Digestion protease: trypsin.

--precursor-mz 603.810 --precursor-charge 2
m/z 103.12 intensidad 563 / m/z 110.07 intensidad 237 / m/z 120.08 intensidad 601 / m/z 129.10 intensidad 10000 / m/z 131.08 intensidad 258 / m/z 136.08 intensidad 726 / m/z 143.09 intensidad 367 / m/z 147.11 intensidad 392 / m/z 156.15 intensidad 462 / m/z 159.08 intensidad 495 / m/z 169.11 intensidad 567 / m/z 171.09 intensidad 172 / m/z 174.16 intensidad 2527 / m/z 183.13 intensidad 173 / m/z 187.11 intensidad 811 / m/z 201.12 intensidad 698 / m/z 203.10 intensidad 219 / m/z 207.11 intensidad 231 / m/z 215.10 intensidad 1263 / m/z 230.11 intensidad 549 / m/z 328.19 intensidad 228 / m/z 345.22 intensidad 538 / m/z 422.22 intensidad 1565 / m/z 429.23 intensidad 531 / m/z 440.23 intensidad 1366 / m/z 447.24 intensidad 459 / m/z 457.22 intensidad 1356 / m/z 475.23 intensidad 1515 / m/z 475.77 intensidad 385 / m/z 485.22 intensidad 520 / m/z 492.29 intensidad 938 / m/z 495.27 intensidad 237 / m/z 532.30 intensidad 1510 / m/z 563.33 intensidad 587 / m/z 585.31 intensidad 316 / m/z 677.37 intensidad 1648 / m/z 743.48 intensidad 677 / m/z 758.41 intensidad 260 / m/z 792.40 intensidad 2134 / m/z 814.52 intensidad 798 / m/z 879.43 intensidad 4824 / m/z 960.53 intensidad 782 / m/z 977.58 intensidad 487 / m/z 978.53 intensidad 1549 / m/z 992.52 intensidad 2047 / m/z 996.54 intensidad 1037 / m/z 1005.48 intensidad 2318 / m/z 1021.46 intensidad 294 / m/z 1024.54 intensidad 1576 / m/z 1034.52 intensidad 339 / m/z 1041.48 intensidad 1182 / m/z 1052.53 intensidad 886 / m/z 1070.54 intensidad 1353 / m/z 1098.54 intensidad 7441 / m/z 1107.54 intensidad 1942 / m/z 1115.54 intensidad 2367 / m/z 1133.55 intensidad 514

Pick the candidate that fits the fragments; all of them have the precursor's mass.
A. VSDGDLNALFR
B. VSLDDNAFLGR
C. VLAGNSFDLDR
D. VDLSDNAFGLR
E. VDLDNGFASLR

D, peptide VDLSDNAFGLR. Matching the b and y ions to the spectrum gives 2 for A, 7 for B, 1 for C, 11 for D and 6 for E.

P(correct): 0.99
Labelled peaks:
mz,ion
879.43,y8
792.40,y7
992.52,y9
1107.54,y10
677.37,y6
440.23,y8^2
215.10,b2
492.29,y4
187.11,a2
120.08,immonium F
563.33,y5
345.22,y3
328.19,b3